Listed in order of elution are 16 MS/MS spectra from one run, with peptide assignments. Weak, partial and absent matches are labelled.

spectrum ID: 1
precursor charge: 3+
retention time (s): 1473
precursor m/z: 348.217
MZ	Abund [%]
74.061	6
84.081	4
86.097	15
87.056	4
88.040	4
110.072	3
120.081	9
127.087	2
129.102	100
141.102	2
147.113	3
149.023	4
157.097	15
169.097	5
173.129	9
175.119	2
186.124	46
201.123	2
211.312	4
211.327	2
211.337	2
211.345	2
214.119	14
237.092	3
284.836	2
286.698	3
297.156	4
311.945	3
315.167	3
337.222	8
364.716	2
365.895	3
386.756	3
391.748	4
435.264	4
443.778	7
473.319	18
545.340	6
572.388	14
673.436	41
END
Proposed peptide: GVNVTVGLRK (very strong)
Assignments: 74.061 is y(1)++, 84.081 is imm. K-NH3, 86.097 is imm. L/I, 87.056 is imm. N, 129.102 is a(2), 147.113 is y(1), 157.097 is b(2), 173.129 is internal VT-CO, 186.124 is internal VN-CO, 201.123 is internal VT, 214.119 is internal VN, 286.698 is y(5)++, 297.156 is internal NVT-H2O, 315.167 is internal NVT, 337.222 is y(6)++, 386.756 is y(7)++, 435.264 is y(8)-NH3++, 443.778 is y(8)++, 473.319 is y(4), 572.388 is y(5), 673.436 is y(6)

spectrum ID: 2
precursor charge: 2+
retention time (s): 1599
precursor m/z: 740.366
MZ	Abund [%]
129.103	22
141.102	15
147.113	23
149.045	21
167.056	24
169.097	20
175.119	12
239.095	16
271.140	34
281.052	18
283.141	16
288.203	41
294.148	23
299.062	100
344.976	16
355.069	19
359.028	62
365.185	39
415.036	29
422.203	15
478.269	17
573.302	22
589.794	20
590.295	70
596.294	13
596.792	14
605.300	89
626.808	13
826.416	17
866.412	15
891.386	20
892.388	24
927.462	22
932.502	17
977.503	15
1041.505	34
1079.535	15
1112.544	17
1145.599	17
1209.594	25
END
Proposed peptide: VGNPANTNAYIAM[Oxidation]K (very strong)
Assignments: 129.103 is a(2), 147.113 is y(1), 271.140 is b(3), 283.141 is internal NPA, 294.148 is y(2), 365.185 is y(3), 422.203 is b(5)-NH3, 478.269 is y(4), 573.302 is y(11)-CH4SO++, 596.294 is y(11)-H2O++, 596.792 is y(11)-NH3++, 605.300 is y(11)++, 826.416 is y(7), 927.462 is y(8), 977.503 is y(9)-CH4SO, 1041.505 is y(9), 1112.544 is y(10), 1145.599 is y(11)-CH4SO, 1209.594 is y(11)

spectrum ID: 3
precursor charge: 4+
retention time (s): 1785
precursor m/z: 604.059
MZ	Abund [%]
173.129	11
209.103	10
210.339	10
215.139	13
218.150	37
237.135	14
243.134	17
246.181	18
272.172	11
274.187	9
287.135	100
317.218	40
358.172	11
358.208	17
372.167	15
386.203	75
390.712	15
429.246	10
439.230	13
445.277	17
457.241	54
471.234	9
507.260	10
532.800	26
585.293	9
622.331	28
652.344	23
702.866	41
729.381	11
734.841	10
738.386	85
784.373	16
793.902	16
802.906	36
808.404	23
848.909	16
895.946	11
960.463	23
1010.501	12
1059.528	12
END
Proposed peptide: GVVHTQWEATNQRGELVC[Carbamidomethyl]TVK with an M+1 precursor (strong)
Assignments: 246.181 is y(2), 287.135 is internal ATN, 471.234 is internal QRGE, 507.260 is y(4), 622.331 is b(6), 652.344 is y(11)++, 702.866 is y(12)++, 729.381 is y(13)-H2O++, 738.386 is y(13)++, 793.902 is y(14)-H2O++, 802.906 is y(14)++, 808.404 is b(7), 895.946 is y(15)++, 1010.501 is y(17)++

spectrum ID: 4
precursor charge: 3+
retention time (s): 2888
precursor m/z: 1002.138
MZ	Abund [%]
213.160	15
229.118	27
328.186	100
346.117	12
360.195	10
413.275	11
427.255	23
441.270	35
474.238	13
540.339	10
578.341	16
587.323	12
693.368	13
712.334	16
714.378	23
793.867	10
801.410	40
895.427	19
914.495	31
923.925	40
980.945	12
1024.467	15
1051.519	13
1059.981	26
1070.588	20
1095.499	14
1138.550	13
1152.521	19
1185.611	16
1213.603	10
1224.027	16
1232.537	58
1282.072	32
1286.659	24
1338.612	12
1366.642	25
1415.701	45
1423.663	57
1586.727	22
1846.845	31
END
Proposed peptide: IDVLVC[Carbamidomethyl]NAASNPYYGPMSGVSDDQFRK with an M+1 precursor (very strong)
Assignments: 213.160 is internal VL, 229.118 is b(2), 328.186 is b(3), 346.117 is internal C[Carbamidomethyl]NA, 413.275 is a(4), 427.255 is internal DVLV, 441.270 is b(4), 540.339 is b(5), 578.341 is y(4), 693.368 is y(5), 712.334 is y(13)++, 793.867 is y(14)++, 895.427 is y(7), 923.925 is y(16)++, 980.945 is y(17)++, 1024.467 is y(18)++, 1051.519 is y(9), 1059.981 is y(19)++, 1095.499 is y(20)++, 1138.550 is y(10), 1152.521 is y(21)++, 1224.027 is y(22)-NH3++, 1232.537 is y(22)++, 1282.072 is y(23)++, 1338.612 is y(24)++, 1366.642 is y(12), 1423.663 is y(13), 1586.727 is y(14), 1846.845 is y(16)

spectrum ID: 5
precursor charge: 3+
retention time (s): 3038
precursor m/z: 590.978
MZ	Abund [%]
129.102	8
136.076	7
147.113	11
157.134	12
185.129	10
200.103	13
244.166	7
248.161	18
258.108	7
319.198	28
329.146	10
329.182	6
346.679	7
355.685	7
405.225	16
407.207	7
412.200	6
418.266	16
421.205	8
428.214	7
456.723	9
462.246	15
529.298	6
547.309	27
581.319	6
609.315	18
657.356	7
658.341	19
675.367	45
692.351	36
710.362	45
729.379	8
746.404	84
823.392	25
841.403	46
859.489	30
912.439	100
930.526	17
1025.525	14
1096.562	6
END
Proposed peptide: [Delta:H(2)C(2)]-AGLHGFTMALAQEVATK (moderate)
Assignments: 129.102 is y(1)-H2O, 147.113 is y(1), 157.134 is internal AL-CO, 185.129 is internal AL, 200.103 is internal AQ, 248.161 is y(2), 258.108 is internal QE, 319.198 is y(3), 329.146 is internal AQE, 329.182 is y(6)-H2O++, 346.679 is b(7)-H2O++, 355.685 is b(7)++, 405.225 is b(4), 412.200 is b(8)-H2O++, 418.266 is y(4), 421.205 is b(8)++, 428.214 is internal AQEV, 456.723 is b(9)++, 462.246 is b(5), 529.298 is y(5)-H2O, 547.309 is y(5), 581.319 is a(6), 609.315 is b(6), 657.356 is y(6)-H2O, 658.341 is y(6)-NH3, 675.367 is y(6), 692.351 is b(7)-H2O, 710.362 is b(7), 729.379 is y(7)-NH3, 746.404 is y(7), 823.392 is b(8)-H2O, 841.403 is b(8), 859.489 is y(8), 912.439 is b(9), 930.526 is y(9), 1025.525 is b(10), 1096.562 is b(11)

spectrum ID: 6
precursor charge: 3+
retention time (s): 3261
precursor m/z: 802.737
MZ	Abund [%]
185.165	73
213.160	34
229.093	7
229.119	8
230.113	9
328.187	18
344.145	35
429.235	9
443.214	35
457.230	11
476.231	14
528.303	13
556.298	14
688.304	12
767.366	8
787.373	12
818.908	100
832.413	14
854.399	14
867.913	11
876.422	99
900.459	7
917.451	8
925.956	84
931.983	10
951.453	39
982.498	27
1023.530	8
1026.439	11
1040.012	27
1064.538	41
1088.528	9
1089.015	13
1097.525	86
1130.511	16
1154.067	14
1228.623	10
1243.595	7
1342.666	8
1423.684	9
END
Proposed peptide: VLDDLVN[Deamidated]GRPFDLPSSINRYD (very strong)
Assignments: 185.165 is a(2), 213.160 is b(2), 229.119 is internal LD, 328.187 is b(3), 344.145 is internal LDD, 443.214 is b(4), 457.230 is internal LDDL, 476.231 is y(8)++, 528.303 is a(5), 556.298 is b(5), 767.366 is y(6), 818.908 is y(14)++, 854.399 is y(7), 867.913 is y(15)-NH3++, 876.422 is y(15)++, 925.956 is y(16)++, 951.453 is y(8), 982.498 is y(17)++, 1040.012 is y(18)++, 1064.538 is y(9), 1088.528 is y(19)-H2O++, 1089.015 is y(19)-NH3++, 1097.525 is y(19)++, 1154.067 is y(20)++, 1342.666 is b(12), 1423.684 is y(12)

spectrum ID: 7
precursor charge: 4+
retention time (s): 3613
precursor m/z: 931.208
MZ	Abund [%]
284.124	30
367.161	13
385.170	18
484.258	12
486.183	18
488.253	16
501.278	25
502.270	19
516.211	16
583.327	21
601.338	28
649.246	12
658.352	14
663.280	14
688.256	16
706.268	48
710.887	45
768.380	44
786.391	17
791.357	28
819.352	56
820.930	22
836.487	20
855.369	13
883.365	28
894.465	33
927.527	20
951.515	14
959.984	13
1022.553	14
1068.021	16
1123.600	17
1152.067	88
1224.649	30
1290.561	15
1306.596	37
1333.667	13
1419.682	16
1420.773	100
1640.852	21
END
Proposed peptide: VVTMGIPSN[Deamidated]GEYGIPADTMFGYPVTTAN[Deamidated]GKYEIVK (moderate)
Assignments: 284.124 is internal PAD, 385.170 is internal PADT, 486.183 is internal PSN[Deamidated]GE, 488.253 is b(5), 516.211 is internal PADTM, 583.327 is b(6)-H2O, 601.338 is b(6), 649.246 is internal PSN[Deamidated]GEY, 663.280 is internal PADTMF, 710.887 is y(13)++, 768.380 is y(21)+++, 820.930 is y(15)++, 836.487 is y(7), 894.465 is y(16)++, 951.515 is y(8), 959.984 is y(17)++, 1022.553 is y(9), 1068.021 is y(19)++, 1123.600 is y(10), 1152.067 is y(21)++, 1224.649 is y(11), 1306.596 is b(13), 1419.682 is b(14), 1420.773 is y(13), 1640.852 is y(15)

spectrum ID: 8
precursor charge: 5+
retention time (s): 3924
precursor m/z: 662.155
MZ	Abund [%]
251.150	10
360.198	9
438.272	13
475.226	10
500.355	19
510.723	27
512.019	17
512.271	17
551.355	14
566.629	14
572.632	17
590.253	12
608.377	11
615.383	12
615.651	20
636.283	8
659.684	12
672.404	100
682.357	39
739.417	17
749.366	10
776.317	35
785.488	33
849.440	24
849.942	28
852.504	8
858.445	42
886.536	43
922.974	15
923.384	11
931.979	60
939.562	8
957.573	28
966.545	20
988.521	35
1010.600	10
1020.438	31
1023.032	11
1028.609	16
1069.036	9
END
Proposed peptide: LHGASHSVIADRIEAGTFLC[Carbamidomethyl]AAAATLGDLVLR with an M+1 precursor (strong)
Assignments: 251.150 is b(2), 500.355 is y(4), 572.632 is b(17)+++, 615.383 is y(5), 672.404 is y(6), 785.488 is y(7), 849.440 is b(17)-H2O++, 849.942 is b(17)-H2O++ isotope, 858.445 is b(17)++, 886.536 is y(8), 922.974 is b(18)-H2O++, 931.979 is b(18)++, 939.562 is y(9)-H2O, 957.573 is y(9), 988.521 is b(19)++, 1010.600 is y(10)-H2O, 1023.032 is y(20)-NH3++, 1028.609 is y(10)

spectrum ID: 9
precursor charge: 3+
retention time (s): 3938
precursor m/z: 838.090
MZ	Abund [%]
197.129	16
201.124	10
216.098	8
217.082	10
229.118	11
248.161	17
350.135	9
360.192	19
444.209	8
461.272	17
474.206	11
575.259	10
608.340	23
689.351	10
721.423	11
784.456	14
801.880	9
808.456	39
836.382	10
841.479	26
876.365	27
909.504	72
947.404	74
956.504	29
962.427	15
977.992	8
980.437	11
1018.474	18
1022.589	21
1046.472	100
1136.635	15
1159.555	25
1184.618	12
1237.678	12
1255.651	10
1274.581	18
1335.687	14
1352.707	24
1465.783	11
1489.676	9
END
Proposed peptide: MTRADWDAVIDTNLTSLFNVTK with an M+1 precursor (very strong)
Assignments: 201.124 is internal SL, 216.098 is internal TN, 217.082 is internal DT, 229.118 is internal ID, 248.161 is y(2), 444.209 is internal IDTN, 461.272 is y(4), 474.206 is b(8)++, 575.259 is b(5), 608.340 is y(5), 721.423 is y(6), 801.880 is b(14)++, 808.456 is y(7), 876.365 is b(7), 909.504 is y(8), 947.404 is b(8), 1018.474 is a(9), 1022.589 is y(9), 1046.472 is b(9), 1136.635 is y(10), 1159.555 is b(10), 1237.678 is y(11), 1274.581 is b(11), 1335.687 is y(12)-NH3, 1352.707 is y(12), 1465.783 is y(13), 1489.676 is b(13)

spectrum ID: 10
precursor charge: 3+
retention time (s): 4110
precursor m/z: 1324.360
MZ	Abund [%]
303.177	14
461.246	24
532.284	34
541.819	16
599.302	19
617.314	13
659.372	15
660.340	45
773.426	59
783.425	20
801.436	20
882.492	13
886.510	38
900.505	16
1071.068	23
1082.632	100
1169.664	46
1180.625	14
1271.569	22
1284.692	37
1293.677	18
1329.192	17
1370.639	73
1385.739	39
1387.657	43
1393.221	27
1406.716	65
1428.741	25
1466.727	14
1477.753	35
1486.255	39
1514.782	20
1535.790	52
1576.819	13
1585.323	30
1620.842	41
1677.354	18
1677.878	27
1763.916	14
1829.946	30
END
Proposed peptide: STVLSEIAVVDAGAASAMRPPALWVAPEYTGSIAALEQK with an M+1 precursor (strong)
Assignments: 599.302 is b(6)-H2O, 617.314 is b(6), 659.372 is y(6), 783.425 is b(8)-H2O, 801.436 is b(8), 882.492 is b(9)-H2O, 900.505 is b(9), 1071.068 is y(20)++, 1180.625 is y(11), 1293.677 is y(24)++, 1329.192 is y(25)++, 1393.221 is y(27)++, 1406.716 is y(13), 1428.741 is y(28)++, 1477.753 is y(14), 1486.255 is y(29)++, 1535.790 is y(30)++, 1576.819 is y(15), 1585.323 is y(31)++, 1620.842 is y(32)++, 1829.946 is b(19)

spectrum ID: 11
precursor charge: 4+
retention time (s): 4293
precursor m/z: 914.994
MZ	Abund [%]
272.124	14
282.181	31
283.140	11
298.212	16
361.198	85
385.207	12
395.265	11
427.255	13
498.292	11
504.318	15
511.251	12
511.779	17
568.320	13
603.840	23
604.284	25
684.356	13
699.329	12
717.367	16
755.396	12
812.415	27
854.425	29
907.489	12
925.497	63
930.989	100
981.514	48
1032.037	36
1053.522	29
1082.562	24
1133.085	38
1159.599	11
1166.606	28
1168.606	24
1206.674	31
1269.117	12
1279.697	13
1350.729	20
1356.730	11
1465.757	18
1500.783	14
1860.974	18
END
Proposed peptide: LIAEAGEAGLPLAIATTTTPANLDALLQAHLGADWR with an M+2 precursor (very strong)
Assignments: 272.124 is internal AEA, 282.181 is internal PLA, 283.140 is internal PAN, 298.212 is b(3), 361.198 is y(2), 385.207 is internal IAEA, 395.265 is internal LPLA, 427.255 is b(4), 498.292 is b(5), 511.251 is internal PANLD, 604.284 is y(5), 684.356 is b(7), 717.367 is y(6), 755.396 is b(8), 812.415 is b(9), 854.425 is y(7), 907.489 is b(10)-H2O, 925.497 is b(10), 930.989 is y(17)++, 981.514 is y(18)++, 1032.037 is y(19)++, 1053.522 is y(9), 1082.562 is y(20)++, 1133.085 is y(21)++, 1159.599 is y(22)-H2O++, 1166.606 is y(10), 1168.606 is y(22)++, 1206.674 is b(13), 1279.697 is y(11), 1350.729 is y(12), 1356.730 is y(26)-H2O++, 1465.757 is y(13), 1860.974 is y(17)

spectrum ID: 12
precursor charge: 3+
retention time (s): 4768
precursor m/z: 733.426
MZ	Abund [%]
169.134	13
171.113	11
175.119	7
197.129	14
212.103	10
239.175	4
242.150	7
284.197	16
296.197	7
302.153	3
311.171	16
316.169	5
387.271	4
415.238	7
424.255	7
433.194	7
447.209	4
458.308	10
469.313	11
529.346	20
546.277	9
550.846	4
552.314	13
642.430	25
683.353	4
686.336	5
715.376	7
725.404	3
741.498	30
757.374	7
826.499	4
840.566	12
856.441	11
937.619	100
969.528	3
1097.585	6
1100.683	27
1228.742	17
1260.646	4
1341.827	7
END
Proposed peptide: VAIMMPNVLQYPVVLAAVLR with an M+1 precursor (very strong)
Assignments: 169.134 is internal PV-CO, 171.113 is b(2), 175.119 is y(1), 197.129 is internal PV, 212.103 is internal PN, 242.150 is internal LQ, 284.197 is b(3), 296.197 is internal PVV, 311.171 is internal PNV, 316.169 is internal AIM, 387.271 is y(3), 415.238 is b(4), 424.255 is internal PNVL, 447.209 is internal AIMM, 458.308 is y(4), 469.313 is y(9)++, 529.346 is y(5), 546.277 is b(5), 550.846 is y(10)++, 552.314 is internal PNVLQ, 642.430 is y(6), 715.376 is internal PNVLQY, 741.498 is y(7), 757.374 is b(7), 826.499 is y(15)++, 840.566 is y(8), 856.441 is b(8), 937.619 is y(9), 969.528 is b(9), 1097.585 is b(10), 1100.683 is y(10), 1228.742 is y(11), 1260.646 is b(11), 1341.827 is y(12)

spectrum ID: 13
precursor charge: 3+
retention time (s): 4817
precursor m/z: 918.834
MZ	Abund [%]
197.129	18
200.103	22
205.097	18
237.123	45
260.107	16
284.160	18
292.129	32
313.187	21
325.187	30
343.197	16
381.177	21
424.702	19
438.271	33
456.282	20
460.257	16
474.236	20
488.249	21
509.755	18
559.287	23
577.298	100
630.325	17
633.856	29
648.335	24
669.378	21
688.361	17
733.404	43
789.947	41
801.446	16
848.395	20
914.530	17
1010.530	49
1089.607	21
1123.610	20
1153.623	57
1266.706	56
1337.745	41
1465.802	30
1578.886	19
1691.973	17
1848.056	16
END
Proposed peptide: ALASIPSRDELIAQLLGVMQAPVSGFA (weak); or ALASIPSRDELLAQLLGVMQAPVSGFA (weak)
Assignments (top candidate): 197.129 is internal PV, 200.103 is internal AQ, 205.097 is internal GF, 237.123 is y(2), 260.107 is internal MQ, 284.160 is internal PVS, 292.129 is internal SGF, 313.187 is internal IAQ, 325.187 is b(4)-H2O, 343.197 is b(4), 381.177 is y(4), 438.271 is b(5)-H2O, 456.282 is b(5), 488.249 is internal PVSGF, 559.287 is y(6)-H2O, 577.298 is y(6), 630.325 is y(7)-H2O, 633.856 is b(12)++, 648.335 is y(7), 669.378 is b(13)++, 733.404 is b(14)++, 789.947 is b(15)++, 1089.607 is b(21)++, 1153.623 is b(11), 1266.706 is b(12), 1337.745 is b(13), 1465.802 is b(14), 1578.886 is b(15), 1691.973 is b(16), 1848.056 is b(18)

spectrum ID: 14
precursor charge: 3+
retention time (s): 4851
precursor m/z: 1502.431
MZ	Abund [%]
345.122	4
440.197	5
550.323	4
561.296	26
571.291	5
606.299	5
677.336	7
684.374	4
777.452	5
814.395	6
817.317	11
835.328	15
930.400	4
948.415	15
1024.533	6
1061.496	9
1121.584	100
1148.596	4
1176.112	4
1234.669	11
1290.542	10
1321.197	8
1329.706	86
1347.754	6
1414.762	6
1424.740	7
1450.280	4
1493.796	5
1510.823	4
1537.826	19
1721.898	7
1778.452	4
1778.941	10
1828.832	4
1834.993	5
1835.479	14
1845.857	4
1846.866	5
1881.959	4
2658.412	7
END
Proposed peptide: DFDPC[Carbamidomethyl]SILLNNDLSAGIPPILENINEQYLLPPLHAGWSTR with an M+2 precursor (moderate)
Assignments: 345.122 is internal PC[Carbamidomethyl]S, 550.323 is internal PPILE, 561.296 is y(10)++, 571.291 is internal PC[Carbamidomethyl]SIL, 606.299 is y(5), 677.336 is y(6), 684.374 is internal PC[Carbamidomethyl]SILL, 814.395 is y(7), 817.317 is b(7)-H2O, 835.328 is b(7), 930.400 is b(8)-H2O, 948.415 is b(8), 1024.533 is y(9), 1061.496 is b(9), 1121.584 is y(10), 1176.112 is y(20)++, 1234.669 is y(11), 1321.197 is y(23)-NH3++, 1329.706 is y(23)++, 1347.754 is y(12), 1414.762 is y(25)++, 1450.280 is y(26)++, 1493.796 is y(27)++, 1510.823 is y(13), 1721.898 is y(31)++, 1828.832 is b(17)-NH3, 1834.993 is y(33)++, 1835.479 is y(33)++ isotope, 1845.857 is b(17), 1846.866 is b(17) isotope, 1881.959 is y(16), 2658.412 is y(23)

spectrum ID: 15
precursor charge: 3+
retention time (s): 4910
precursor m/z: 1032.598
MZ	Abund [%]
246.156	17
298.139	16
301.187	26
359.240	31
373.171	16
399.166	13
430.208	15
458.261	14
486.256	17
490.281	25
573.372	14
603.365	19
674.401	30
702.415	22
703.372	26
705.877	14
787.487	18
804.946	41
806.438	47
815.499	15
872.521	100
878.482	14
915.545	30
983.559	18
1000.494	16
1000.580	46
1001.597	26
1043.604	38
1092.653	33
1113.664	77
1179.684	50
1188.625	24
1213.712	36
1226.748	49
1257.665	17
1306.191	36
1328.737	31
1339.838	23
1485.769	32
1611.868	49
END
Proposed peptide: VVPLRNTGAALSPFNAFLILQGIETLALR with an M+1 precursor (strong)
Assignments: 359.240 is y(3), 430.208 is internal PFNA, 573.372 is y(5), 702.415 is y(6), 804.946 is b(16)++, 815.499 is y(7), 872.521 is y(8), 878.482 is b(17)++, 983.559 is y(9)-NH3, 1000.580 is y(9), 1092.653 is b(11), 1113.664 is y(10), 1179.684 is b(12), 1226.748 is y(11), 1339.838 is y(12)

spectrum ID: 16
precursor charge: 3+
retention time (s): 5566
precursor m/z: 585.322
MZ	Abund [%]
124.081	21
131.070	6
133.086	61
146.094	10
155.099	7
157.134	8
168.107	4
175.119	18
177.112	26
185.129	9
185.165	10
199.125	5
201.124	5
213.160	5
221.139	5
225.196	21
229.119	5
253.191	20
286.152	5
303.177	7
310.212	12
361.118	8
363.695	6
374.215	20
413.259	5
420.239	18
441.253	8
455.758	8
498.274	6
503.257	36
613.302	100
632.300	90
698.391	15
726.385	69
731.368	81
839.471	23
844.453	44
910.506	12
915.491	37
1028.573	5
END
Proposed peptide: [Delta:H(2)C(2)]-ILGMGDILALVEEAQR (moderate)
Assignments: 157.134 is internal LA-CO, 175.119 is y(1), 185.129 is internal LA, 185.165 is internal LV-CO, 201.124 is internal DI-CO, 213.160 is internal LV, 225.196 is a(2), 229.119 is internal DI, 253.191 is b(2), 286.152 is y(2)-NH3, 303.177 is y(2), 310.212 is b(3), 361.118 is internal GMGD, 374.215 is y(3), 413.259 is a(4), 441.253 is b(4), 498.274 is b(5), 503.257 is y(4), 613.302 is b(6), 632.300 is y(5), 698.391 is a(7), 726.385 is b(7), 731.368 is y(6), 839.471 is b(8), 844.453 is y(7), 910.506 is b(9), 915.491 is y(8), 1028.573 is y(9)

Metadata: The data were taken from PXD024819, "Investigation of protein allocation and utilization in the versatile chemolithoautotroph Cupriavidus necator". The material is from Cupriavidus necator H16. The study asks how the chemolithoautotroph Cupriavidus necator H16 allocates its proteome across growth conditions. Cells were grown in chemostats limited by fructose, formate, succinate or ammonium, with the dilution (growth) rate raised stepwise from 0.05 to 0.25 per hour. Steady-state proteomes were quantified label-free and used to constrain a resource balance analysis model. The sample: strain: H16 (DSM 428); genome: GCA_000009285.2; material: whole cells; setting: chemostat steady state; medium: minimal medium, ammonium limitation (fructose carbon source); dilution rate: 0.20 per hour. The protein sample was treated with trypsin for digestion. Measured on Q Exactive HF (HCD).